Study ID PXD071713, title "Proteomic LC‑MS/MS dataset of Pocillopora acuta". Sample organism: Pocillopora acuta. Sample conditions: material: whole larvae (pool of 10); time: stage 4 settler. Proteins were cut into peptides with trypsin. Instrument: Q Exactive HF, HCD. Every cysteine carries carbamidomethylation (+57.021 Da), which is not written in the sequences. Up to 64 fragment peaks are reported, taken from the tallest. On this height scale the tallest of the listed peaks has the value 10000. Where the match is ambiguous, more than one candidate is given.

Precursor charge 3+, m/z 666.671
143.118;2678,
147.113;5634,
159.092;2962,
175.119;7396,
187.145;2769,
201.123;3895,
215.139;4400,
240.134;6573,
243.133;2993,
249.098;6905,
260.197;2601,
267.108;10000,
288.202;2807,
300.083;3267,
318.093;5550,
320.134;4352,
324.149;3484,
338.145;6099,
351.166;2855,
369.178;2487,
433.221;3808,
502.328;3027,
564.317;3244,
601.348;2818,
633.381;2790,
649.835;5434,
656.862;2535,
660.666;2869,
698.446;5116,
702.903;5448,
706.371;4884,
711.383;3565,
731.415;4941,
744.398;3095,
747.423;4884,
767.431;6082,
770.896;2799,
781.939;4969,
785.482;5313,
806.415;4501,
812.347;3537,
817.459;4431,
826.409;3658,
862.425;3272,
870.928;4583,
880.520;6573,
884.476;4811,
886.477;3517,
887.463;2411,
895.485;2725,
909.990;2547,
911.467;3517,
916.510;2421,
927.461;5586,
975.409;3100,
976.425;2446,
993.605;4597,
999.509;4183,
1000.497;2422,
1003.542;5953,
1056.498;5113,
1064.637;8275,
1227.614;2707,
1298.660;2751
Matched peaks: 175.119 -> y1+, 240.134 -> b2-H2O+, 288.202 -> y2+, 369.178 -> b3-H2O+, 502.328 -> y4+, 633.381 -> y5+, 649.835 -> y11++, 660.666 -> precursor-H2O+++, 706.371 -> y12++, 747.423 -> y6+, 770.896 -> y13++, 806.415 -> y14++, 862.425 -> y15-NH3++, 870.928 -> y15++, 884.476 -> y7+, 999.509 -> b9+, 1227.614 -> y10+, 1298.660 -> y11+
Hits: {"EKEAEIADLDHNMTLLR": 0.99}
Elemental formula: C84H140N24O30S
Calculated mass: 1996.9888 Da
Explained intensity: 27%
Cleavages seen: 13 of 16
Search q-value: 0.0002
Stretches of unproven order: E1-K2, D8-L9, T14-L15
Probable second peptide in the scan: EHALLSYTLGVK (2+), giving 147.113 -> y1+, 267.108 -> b2+, 338.145 -> b3+, 564.317 -> b5+, 767.431 -> y7+, 880.520 -> y8+, 993.605 -> y9+, 1064.637 -> y10+